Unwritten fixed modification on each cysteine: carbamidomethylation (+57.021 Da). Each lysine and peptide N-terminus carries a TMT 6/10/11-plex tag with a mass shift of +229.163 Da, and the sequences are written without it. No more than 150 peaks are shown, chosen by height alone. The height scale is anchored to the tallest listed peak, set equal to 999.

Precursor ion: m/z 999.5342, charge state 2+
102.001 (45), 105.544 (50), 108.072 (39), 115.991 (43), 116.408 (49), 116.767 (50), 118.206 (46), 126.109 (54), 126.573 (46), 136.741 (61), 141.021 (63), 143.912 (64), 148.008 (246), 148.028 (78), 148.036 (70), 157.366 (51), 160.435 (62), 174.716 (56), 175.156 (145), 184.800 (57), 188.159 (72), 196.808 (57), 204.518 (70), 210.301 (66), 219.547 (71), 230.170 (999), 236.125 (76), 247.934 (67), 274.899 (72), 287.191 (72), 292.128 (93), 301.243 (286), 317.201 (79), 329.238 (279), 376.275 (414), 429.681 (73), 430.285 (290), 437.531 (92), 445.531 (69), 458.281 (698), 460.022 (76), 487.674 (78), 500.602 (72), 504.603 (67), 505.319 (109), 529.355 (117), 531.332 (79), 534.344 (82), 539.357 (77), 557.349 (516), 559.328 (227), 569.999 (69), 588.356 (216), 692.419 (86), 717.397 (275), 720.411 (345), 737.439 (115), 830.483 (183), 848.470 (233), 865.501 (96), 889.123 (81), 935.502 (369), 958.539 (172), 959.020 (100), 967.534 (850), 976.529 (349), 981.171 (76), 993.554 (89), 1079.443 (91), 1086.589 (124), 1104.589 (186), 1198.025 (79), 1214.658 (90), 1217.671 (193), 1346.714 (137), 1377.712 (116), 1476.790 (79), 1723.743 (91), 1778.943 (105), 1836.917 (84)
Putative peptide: VEVYQQQIEM(+15.99)EK
How sure: 99%
Competing matches: none close
Molecular formula: C82[13C]8H146N18[15N]2O28S
Precursor error: -0.3 ppm
Matched intensity: 60%
Bonds covered: 11 of 11
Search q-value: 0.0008
Protein match: Microtubule-actin cross-linking factor 1, isoforms 6/7 (Macf1, Q69ZZ9)
Protein's organism: Mus musculus
Order not fixed by the main ion series: none
Interpreted peaks:
tag ion: 230.170
parent-CH4SO++: 967.534
b2: 458.281
b3: 557.349
y1: 376.275
b6: 976.529
b4: 720.411
a2: 430.285
a1: 301.243
b1: 329.238
y4-CH4SO: 717.397
b5: 848.470
y3-CH4SO: 588.356
b8: 1217.671
b7: 1104.589
y5-CH4SO: 830.483
y6-CH4SO: 958.539
b9: 1346.714
a3: 529.355
y9-CH4SO: 1377.712
y2: 505.319
y8-CH4SO: 1214.658
a4: 692.419
y10-CH4SO: 1476.790

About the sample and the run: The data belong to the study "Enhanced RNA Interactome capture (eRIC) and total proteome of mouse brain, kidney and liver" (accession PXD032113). Sample from Mus musculus. The sample: strain: C57BL/6J; genotype: wild type. Digestion protease: trypsin. Tandem mass spectra were obtained on Orbitrap Fusion Lumos.